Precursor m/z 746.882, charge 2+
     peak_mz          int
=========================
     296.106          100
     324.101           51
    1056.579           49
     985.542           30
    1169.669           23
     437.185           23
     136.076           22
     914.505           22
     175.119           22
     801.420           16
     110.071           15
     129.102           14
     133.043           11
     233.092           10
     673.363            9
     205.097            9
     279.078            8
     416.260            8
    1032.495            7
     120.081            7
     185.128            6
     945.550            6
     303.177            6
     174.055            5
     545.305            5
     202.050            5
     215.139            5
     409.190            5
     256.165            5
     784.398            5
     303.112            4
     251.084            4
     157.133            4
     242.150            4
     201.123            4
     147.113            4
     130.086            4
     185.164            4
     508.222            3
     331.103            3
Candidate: C[Carbamidomethyl]YIAALQQELQR
Conf.: secure
Runners-up: none in contention
PTMs: carbamidomethylation on C1; Formula: C64H105N19O20S; Calculated mass: 1491.7504 Da; Intensity explained: 79%; Backbone bonds with an ion: 10 of 11; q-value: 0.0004; Observed mass: 1491.749 Da; Stretches of unproven order: C1-Y2
Marked peaks:
mz,ion
175.119,y_1+ +R
303.177,y_2+ +Q
416.260,y_3+ +L
545.305,y_4+ +E
673.363,y_5+ +Q
801.420,y_6+ +Q
914.505,y_7+ +L
985.542,y_8+ +A
1056.579,y_9+ +A
1169.669,y_10+ +I
324.101,b_2+ +C[Carbamidomethyl]Y
437.185,b_3+ +I
508.222,b_4+ +A
784.398,y_6-NH3+
133.043,a_1+
296.106,a_2+
409.190,a_3+
157.133,int. IA-CO
185.128,int. IA
242.150,int. LQ
256.165,int. IAA
136.076,Y immonium

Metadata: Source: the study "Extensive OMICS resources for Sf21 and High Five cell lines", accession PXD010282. Species in the dataset: Spodoptera frugiperda and Trichoplusia ni. Conditions of this sample: strain: Sf21; material: cells; extract: tryptic peptides, high pH reversed-phase prefractionated; method: MaxQuant Andromeda peak list, HCD FTMS. Peptides were generated by digestion with trypsin. These are deconvoluted peaks, so an ion of higher charge, the precursor included, can appear at its 1+ m/z.